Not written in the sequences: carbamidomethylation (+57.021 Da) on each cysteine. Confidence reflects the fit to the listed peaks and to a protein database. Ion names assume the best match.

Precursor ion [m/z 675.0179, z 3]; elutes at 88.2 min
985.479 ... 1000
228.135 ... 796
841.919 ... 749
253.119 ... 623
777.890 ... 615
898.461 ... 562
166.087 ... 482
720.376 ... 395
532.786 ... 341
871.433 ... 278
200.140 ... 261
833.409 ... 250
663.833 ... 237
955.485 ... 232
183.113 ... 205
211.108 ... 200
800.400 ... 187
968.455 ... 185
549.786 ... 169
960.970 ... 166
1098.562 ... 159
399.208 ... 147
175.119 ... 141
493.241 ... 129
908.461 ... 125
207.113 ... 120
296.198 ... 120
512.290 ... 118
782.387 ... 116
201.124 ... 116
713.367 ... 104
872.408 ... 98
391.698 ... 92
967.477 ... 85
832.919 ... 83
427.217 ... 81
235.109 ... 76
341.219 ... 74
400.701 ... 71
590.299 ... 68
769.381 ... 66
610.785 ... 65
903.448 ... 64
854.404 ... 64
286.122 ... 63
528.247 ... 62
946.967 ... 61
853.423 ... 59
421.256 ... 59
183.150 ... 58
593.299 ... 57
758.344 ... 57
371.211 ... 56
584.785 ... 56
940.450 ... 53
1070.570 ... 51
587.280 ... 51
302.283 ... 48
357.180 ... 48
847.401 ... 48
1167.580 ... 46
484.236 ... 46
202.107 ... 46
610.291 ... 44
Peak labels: 175.119 y1 +R, 421.256 y3 +FV, 908.461 y7, 532.786 y8²⁺ +R, 590.299 y9²⁺ +D, 720.376 y11²⁺ +LF, 777.890 y12²⁺ +D, 841.919 y13²⁺ +Q, 898.461 y14²⁺ +I, 955.485 y15²⁺ +N, 228.135 b2 +LN, 341.219 b3 +I, 769.381 y12-NH3²⁺, 832.919 y13-H2O²⁺, 833.409 y13-NH3²⁺, 946.967 y15-NH3²⁺, 211.108 b2-NH3, 1098.562 b9-NH3, 549.786 b9-NH3²⁺, 200.140 a2, 357.180 int IQD
Ranked matches:
  LNIQDLFDRPNFEFVR (near certain, 99%)
Modified residues: none
Theoretical neutral mass: 2022.0323 Da
Explained intensity: 48%
From protein: UDP-glucuronate decarboxylase (Esi_0946_0002, D7G944)
Order not fixed by the main ion series: L6-F7, P10-E13, F14-V15

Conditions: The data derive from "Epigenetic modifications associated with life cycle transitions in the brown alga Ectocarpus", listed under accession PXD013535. This one is from Ectocarpus siliculosus. Experimental condition: strain: Ec32; material: histones from isolated nuclei; extract: acid-extracted histones, SDS-PAGE gel band, protease digest. The peptides come from proteins digested with trypsin. Fragment spectra were generated by HCD and measured on Q Exactive HF-X.